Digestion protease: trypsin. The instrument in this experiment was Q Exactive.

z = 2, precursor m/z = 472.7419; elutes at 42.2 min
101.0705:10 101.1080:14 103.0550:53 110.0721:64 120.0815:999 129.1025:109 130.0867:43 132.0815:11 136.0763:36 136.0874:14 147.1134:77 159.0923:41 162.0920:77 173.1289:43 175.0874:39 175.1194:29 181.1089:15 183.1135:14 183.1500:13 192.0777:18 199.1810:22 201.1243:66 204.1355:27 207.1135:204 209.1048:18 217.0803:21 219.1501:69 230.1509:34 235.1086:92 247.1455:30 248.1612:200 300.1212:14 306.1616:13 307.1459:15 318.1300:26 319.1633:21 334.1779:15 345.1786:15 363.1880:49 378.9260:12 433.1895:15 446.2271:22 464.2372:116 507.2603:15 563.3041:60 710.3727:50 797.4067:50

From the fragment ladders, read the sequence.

The precursor at m/z 472.7419 with charge 2+ has a neutral mass of 943.469 Da.

Reading from the C-terminal end, the y series starts at water plus a proton (19.018):
y1 147.1134: +128.0956 = K
y2 248.1612: +101.0478 = T
y3 363.1880: +115.0268 = D
y4 464.2372: +101.0492 = T
y5 563.3041: +99.0669 = V
y6 710.3727: +147.0686 = F
y7 797.4067: +87.0340 = S
Remainder from the last y ion to MH+: 147.07 = F

Peptide matched to the spectrum: FSFVTDTK, computed mass 943.465 Da.

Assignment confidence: 0.99
Identified fragments: Imm-F (120.0815), a2 (207.1135), y2 (248.1612), y4 (464.2372), y1-H2O (129.1025), b2 (235.1086), y1 (147.1134), int FV-CO (219.1501), int VT (201.1243), y5 (563.3041), y6 (710.3727), y7 (797.4067), y3 (363.1880), y1-NH3 (130.0867), int VT-CO (173.1289), y2-H2O (230.1509), int FV (247.1455), int TDT (318.1300), y4-H2O (446.2271), int TD (217.0803), y3-H2O (345.1786), int SFV (334.1779), int TDT-H2O (300.1212), Imm-K (101.1080), int VT-H2O (183.1135)